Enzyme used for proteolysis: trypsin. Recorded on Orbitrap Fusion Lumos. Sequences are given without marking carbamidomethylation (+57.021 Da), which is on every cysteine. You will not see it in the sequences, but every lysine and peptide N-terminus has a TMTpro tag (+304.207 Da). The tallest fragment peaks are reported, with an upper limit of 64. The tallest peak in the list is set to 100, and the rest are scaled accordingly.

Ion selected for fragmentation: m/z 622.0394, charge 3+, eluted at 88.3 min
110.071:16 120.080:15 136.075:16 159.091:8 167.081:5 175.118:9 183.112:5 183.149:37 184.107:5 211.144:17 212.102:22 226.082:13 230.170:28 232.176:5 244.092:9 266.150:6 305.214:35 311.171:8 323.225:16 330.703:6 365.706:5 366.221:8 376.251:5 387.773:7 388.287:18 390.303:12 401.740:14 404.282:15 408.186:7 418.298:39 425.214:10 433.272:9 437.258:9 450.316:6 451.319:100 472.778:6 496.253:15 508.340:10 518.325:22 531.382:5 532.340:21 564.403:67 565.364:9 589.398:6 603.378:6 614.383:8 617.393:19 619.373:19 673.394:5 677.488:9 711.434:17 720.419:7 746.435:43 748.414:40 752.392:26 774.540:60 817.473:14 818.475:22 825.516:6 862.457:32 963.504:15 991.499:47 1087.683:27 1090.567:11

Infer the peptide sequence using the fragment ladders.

With a charge of 3+, the precursor at m/z 622.0394 amounts to 1863.096 Da as a neutral molecule.

Series: y; read from: C-terminus; start: water plus a proton (19.018):
y1 451.319: +432.301 = K(+304.21)
y2 564.403: +113.084 = L/I
y3 677.488: +113.085 = L/I
y4 774.540: +97.052 = P
How far from the last y ion to MH+? 1089.56 = unidentified residues

b ions read from the N-terminal end; the starting point is a proton (1.007):
b1 418.298: +417.291 = L/I with the terminal +304.21
b2 532.340: +114.042 = N
b3 619.373: +87.033 = S
b4 748.414: +129.041 = E
b5 862.457: +114.043 = N
b6 991.499: +129.042 = E
b7 1090.567: +99.068 = V

The matched peptide reads INSENEVPILK and has a calculated mass of 1863.096 Da. Caveat: nothing in these steps tells L from I.

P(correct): 99%
Marked peaks: internal-PI-CO at 183.149, internal-PI at 211.144, internal-EN-H2O at 226.082, internal-EN at 244.092, tag ion at 305.214, y4++ at 387.773, a1 at 390.303, b1 at 418.298, y1 at 451.319, b2 at 532.340, y2 at 564.403, b3 at 619.373, y3 at 677.488, a4 at 720.419, b4 at 748.414, y4 at 774.540, b5 at 862.457, a6 at 963.504, b6 at 991.499, b7 at 1090.567